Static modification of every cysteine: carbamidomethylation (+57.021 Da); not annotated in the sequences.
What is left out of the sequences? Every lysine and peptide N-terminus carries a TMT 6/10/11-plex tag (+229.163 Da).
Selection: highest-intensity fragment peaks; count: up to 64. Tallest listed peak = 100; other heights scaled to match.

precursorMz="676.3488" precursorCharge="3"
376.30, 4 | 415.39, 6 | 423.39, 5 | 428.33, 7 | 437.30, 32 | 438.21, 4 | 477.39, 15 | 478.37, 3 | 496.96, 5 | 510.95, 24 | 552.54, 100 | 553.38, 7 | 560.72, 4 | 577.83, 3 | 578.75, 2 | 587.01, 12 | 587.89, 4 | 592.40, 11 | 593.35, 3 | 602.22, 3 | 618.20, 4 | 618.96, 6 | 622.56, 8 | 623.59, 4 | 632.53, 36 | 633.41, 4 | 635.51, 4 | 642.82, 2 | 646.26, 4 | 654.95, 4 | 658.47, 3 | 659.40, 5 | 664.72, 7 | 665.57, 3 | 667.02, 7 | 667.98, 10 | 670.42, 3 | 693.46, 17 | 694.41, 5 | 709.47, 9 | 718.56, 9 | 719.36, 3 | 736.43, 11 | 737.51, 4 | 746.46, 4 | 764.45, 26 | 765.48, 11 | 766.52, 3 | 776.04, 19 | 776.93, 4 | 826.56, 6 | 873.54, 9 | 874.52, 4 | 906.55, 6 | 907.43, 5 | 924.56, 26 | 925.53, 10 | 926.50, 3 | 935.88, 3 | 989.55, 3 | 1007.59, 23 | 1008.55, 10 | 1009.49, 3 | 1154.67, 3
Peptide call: EIYTHFT(-18.01)CATDTK
P(correct): 90%
Modifications: dehydration on T7
Formula: C85[13C]8H141N19[15N]2O27S
Matched intensity: 75%
Precursor neutral mass: 2026.025 Da
Order not shown by the fragments: E1-Y3
Assignments:
| m/z | ion |
|---|---|
| 552.54 | b7 2+ |
| 632.53 | b8 2+ |
| 437.30 | b5 2+ |
| 764.45 | y5 |
| 924.56 | y6 |
| 510.95 | b6 2+ |
| 1007.59 | y7 |
| 776.04 | b11 2+ |
| 693.46 | y4 |
| 477.39 | y2 |
| 736.43 | b4 |
| 592.40 | y3 |
| 765.48 | y5 13C |
| 667.98 | b9 2+ |
| 1008.55 | y7 13C |
| 925.53 | y6 13C |
| 718.56 | b10 2+ |
| 709.47 | b10-H2O 2+ |
| 873.54 | b5 |
| 906.55 | y6-H2O |
| 694.41 | y4 13C |
| 376.30 | y1 |
| 874.52 | b5 13C |
| 737.51 | b4 13C |
| 746.46 | y5-H2O |
| 635.51 | b3 |
| 593.35 | y3 13C |
| 989.55 | y7-H2O |
| 577.83 | y8 2+ |
| 478.37 | y2 13C |
| 1154.67 | y8 |

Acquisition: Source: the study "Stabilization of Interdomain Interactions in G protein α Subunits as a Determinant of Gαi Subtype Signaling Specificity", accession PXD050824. Source organism: Homo sapiens. The protease here was trypsin. Precursors were fragmented using CID; instrument: Orbitrap Fusion. The fragment scans are low resolution (about ±0.5 m/z).